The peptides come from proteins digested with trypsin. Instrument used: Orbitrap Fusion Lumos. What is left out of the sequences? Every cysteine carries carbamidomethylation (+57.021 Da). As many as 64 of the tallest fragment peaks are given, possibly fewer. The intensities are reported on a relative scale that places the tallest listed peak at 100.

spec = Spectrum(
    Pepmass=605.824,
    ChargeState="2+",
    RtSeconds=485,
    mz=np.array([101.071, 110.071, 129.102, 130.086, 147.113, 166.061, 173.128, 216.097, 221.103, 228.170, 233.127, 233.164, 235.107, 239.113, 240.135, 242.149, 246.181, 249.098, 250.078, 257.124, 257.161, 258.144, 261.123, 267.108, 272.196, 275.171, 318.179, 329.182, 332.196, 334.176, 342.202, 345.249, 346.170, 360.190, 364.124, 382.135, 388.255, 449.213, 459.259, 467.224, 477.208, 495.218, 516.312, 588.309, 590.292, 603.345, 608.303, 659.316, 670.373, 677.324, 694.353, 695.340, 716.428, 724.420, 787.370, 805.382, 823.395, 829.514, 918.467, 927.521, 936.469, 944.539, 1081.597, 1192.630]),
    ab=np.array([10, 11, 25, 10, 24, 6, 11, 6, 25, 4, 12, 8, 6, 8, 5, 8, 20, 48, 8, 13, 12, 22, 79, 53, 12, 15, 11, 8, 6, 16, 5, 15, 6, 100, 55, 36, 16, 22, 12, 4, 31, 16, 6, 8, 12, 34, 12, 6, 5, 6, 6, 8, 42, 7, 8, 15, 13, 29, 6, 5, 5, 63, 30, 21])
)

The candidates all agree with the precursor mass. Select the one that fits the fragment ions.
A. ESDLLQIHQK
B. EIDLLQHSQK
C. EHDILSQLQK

C

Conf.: near certain, 99%
Identified fragments:
- y(1)+, 147.113
- y(2)+, 275.171
- y(3)+, 388.255
- y(4)+, 516.312
- y(5)+, 603.345
- y(6)+, 716.428
- y(7)+, 829.514
- y(8)+, 944.539
- y(9)+, 1081.597
- b(2)+, 267.108
- b(3)+, 382.135
- b(4)+, 495.218
- b(5)+, 608.303
- b(6)+, 695.340
- b(7)+, 823.395
- b(8)+, 936.469
- y(1)-H2O+, 129.102
- y(1)-NH3+, 130.086
- y(2)-H2O+, 257.161
- y(2)-NH3+, 258.144
- y(8)-NH3+, 927.521
- b(2)-H2O+, 249.098
- b(3)-H2O+, 364.124
- b(4)-H2O+, 477.208
- b(5)-H2O+, 590.292
- b(6)-H2O+, 677.324
- b(7)-H2O+, 805.382
- b(8)-H2O+, 918.467
- a(2)+, 239.113
- a(4)+, 467.224
- int(SQ), 216.097
- int(QL), 242.149
- int(LSQ), 329.182
- int(DIL), 342.202
- Q immonium, 101.071
- H immonium, 110.071